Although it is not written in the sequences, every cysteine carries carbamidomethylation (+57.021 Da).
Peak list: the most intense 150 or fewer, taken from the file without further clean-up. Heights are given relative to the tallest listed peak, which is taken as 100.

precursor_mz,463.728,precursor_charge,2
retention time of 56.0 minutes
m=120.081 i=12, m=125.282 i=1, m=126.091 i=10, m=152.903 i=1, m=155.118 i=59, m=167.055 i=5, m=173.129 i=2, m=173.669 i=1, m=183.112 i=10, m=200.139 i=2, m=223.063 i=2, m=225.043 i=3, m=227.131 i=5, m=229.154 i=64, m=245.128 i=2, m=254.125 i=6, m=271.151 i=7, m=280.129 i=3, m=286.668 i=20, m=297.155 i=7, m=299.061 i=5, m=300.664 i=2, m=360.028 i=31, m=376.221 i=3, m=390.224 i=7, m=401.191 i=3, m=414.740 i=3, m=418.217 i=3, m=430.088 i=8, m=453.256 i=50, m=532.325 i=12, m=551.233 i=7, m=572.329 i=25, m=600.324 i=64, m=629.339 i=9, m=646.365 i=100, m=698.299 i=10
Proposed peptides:
1. S[Phospho]INRFPL	99%
Modified residues: phosphorylation on S1; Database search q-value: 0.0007; Species: Homo sapiens
Fragment annotation: 120.081: imm. F; 183.112: b2-H3PO4; 227.131: b4-H3PO4++; 229.154: y2; 245.128: internal FP; 271.151: internal NR; 297.155: b3-H3PO4; 300.664: b5-H3PO4++; 376.221: y3; 414.740: parent-H3PO4++; 418.217: internal NRF; 453.256: b4-H3PO4; 532.325: y4; 551.233: b4; 600.324: b5-H3PO4; 629.339: y5-NH3; 646.365: y5; 698.299: b5

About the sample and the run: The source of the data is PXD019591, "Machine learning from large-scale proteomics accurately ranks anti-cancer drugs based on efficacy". The sample was prepared from Homo sapiens. Digestion: trypsin. Spectrometer: Q Exactive Plus.